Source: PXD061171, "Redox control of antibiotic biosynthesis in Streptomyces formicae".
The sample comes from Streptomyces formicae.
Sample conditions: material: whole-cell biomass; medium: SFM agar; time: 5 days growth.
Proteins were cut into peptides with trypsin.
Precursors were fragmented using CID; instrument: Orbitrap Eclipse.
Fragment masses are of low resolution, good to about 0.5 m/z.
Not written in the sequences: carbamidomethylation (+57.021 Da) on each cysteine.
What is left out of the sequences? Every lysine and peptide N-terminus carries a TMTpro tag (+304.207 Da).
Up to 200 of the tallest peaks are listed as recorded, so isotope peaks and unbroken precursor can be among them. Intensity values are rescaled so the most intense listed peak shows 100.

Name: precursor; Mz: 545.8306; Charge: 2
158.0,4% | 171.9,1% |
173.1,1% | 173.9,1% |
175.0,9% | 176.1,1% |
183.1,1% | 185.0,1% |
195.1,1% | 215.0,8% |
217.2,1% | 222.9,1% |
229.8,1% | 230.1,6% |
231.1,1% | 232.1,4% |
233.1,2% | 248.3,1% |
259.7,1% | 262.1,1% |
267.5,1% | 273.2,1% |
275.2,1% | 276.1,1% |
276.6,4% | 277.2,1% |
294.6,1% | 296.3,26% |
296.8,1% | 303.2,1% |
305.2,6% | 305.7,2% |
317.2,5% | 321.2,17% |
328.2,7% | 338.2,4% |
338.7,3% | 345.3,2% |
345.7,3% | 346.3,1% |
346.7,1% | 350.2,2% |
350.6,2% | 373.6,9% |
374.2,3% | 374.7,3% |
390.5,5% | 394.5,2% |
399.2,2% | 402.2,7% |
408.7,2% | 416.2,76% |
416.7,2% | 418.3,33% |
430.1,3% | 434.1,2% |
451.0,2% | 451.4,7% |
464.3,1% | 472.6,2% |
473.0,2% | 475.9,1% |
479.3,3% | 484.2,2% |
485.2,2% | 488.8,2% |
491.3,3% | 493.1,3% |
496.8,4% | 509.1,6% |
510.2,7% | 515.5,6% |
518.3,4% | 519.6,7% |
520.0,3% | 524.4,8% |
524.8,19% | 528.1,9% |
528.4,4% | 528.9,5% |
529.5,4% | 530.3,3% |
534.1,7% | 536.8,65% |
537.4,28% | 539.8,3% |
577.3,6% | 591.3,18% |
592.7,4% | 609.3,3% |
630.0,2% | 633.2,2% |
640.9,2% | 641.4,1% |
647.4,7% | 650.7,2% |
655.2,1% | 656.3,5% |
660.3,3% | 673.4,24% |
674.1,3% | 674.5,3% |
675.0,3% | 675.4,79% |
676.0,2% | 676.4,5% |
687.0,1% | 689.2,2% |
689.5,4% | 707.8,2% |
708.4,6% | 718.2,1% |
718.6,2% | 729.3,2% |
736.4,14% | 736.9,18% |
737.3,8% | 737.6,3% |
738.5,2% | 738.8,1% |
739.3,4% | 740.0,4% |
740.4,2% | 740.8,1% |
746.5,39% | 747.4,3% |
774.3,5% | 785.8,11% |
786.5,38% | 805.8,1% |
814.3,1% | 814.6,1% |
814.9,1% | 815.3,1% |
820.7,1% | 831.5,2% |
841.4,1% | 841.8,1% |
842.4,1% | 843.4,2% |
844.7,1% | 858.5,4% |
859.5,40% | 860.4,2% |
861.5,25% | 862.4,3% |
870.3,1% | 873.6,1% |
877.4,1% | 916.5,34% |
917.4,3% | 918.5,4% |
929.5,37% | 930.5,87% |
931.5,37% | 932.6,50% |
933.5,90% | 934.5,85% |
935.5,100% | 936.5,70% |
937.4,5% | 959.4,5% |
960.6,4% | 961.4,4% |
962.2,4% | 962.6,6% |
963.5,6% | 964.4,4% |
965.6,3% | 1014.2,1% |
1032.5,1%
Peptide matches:
1. LQEALGR (confidence 98%)
Modifications: only the fixed ones | Calculated mass: 1089.6467 Da | Cleavages seen: 5 of 6 | Protein match: UPF0182 protein KY5_5326 (KY5_5326, A0A291QFT9) | Location: 939-945 | Neutral mass: 1089.647 Da | Residues whose order the peaks leave open: Q2-E3
Ion assignments: 175.0 y1; 232.1 y2; 345.3 y3; 416.2 y4; 673.4 y6; 418.3 b1; 675.4 b3; 746.5 b4; 859.5 b5; 916.5 b6; 215.0 y2-17; 656.3 y6-17; 518.3 a2; 647.4 a3; 536.8 parent-18^2; 747.4 b4+i; 860.4 b5+i; 917.4 b6+i